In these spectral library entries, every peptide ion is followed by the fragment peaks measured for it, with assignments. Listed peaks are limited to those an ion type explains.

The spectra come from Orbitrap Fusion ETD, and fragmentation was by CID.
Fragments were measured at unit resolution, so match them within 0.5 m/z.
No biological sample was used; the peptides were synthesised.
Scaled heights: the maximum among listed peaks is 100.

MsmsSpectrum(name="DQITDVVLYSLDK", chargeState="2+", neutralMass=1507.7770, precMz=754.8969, mz=[1265.62, 1153.60, 1152.56, 1052.56, 1051.58, 1048.50, 1047.53, 936.49, 885.41, 884.39, 838.47, 837.40, 771.42, 746.15, 739.50, 738.38, 672.28, 654.25, 626.27, 625.23, 463.24, 462.17, 357.11, 340.18, 244.01], i=[23.9, 32.3, 40.5, 11.9, 18.2, 20.7, 28.9, 9.9, 12.5, 23.3, 13.0, 28.6, 11.9, 51.3, 15.0, 100.0, 15.0, 9.1, 15.8, 36.5, 8.3, 44.6, 12.4, 7.4, 15.5], assignment=["y(11)", "y(10) 13C", "y(10)", "y(9) 13C", "y(9)", "b(9) 13C", "b(9)", "y(8)", "b(8) 13C", "b(8)", "y(7) 13C", "y(7)", "b(7)", "parent-H2O^2", "y(6) 13C", "y(6)", "b(6)", "b(6)-H2O", "y(5) 13C", "y(5)", "y(4) 13C", "y(4)", "b(3)", "b(3)-NH3", "b(2)"])
ID confidence: 99%

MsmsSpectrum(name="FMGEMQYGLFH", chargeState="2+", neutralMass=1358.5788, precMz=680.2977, mz=[1204.47, 1082.41, 1081.43, 1024.36, 896.36, 895.34, 887.29, 764.37, 747.32, 724.20, 671.10, 637.30, 636.29, 606.71, 596.13, 473.24, 465.16, 318.10, 279.08, 251.12], i=[7.6, 20.6, 100.0, 7.3, 8.1, 43.7, 12.5, 16.2, 10.3, 8.4, 49.9, 6.4, 36.5, 17.9, 7.4, 23.7, 12.4, 7.2, 12.6, 20.0], assignment=["b(10)", "y(9) 13C", "y(9)", "y(8)", "y(7) 13C", "y(7)", "b(7)", "y(6)", "y(6)-NH3", "b(6)", "parent-H2O^2", "y(5) 13C", "y(5)", "y(10)^2", "b(5)", "y(4)", "b(4)", "b(3)-H2O", "b(2)", "a(2)"])
ID confidence: 99%

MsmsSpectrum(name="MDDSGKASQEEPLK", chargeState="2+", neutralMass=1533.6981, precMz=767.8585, mz=[1389.65, 1388.53, 1179.43, 1178.37, 1173.57, 1160.42, 1087.59, 1086.49, 1050.38, 1049.35, 1031.37, 1030.45, 1029.54, 920.37, 902.41, 901.40, 883.32, 831.40, 830.37, 759.04, 743.38, 705.29, 702.42, 687.17, 644.71, 634.18, 615.38, 587.42, 506.15, 487.19, 486.22, 468.25, 449.10, 357.15], i=[6.1, 7.3, 15.8, 25.9, 4.3, 4.9, 4.3, 11.9, 8.5, 15.3, 5.5, 4.5, 8.2, 4.7, 25.6, 46.4, 6.9, 14.0, 26.9, 100.0, 5.3, 12.9, 18.2, 7.2, 33.0, 11.3, 4.9, 37.9, 5.7, 4.5, 12.9, 13.4, 4.7, 29.6], assignment=["b(13) 13C", "b(13)", "b(11) 13C", "b(11)", "y(11)", "b(11)-H2O", "y(10) 13C", "y(10)", "b(10) 13C", "b(10)", "b(10)-H2O", "y(9) 13C", "y(9)", "b(9)", "y(8) 13C", "y(8)", "y(8)-H2O", "y(7) 13C", "y(7)", "parent-H2O^2", "y(6)", "b(7)", "y(13)^2", "b(7)-H2O", "y(12)^2", "b(6)", "y(5)", "y(11)^2", "b(5)", "y(4) 13C", "y(4)", "y(4)-H2O", "b(4)", "y(3)"])
ID confidence: 99%

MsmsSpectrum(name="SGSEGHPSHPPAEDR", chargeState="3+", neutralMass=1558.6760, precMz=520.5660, mz=[877.32, 876.32, 708.40, 693.14, 685.25, 684.30, 635.84, 600.46, 587.27, 555.13, 537.18, 514.44, 503.21, 487.25, 472.61, 438.70, 342.69, 290.11, 175.05], i=[3.8, 20.9, 7.3, 10.2, 3.9, 8.1, 5.8, 21.6, 11.1, 6.9, 3.5, 100.0, 35.1, 8.2, 10.3, 7.6, 49.1, 4.2, 3.8], assignment=["b(9) 13C", "b(9)", "y(13)^2", "b(14)^2", "y(6) 13C", "y(6)", "b(13)^2", "y(11)^2", "y(5)", "b(6)", "b(6)-H2O", "parent-H2O^3", "y(9)^2", "b(10)^2", "y(13)^3", "b(9)^2", "y(6)^2", "y(2)", "y(1)"])
ID confidence: 99%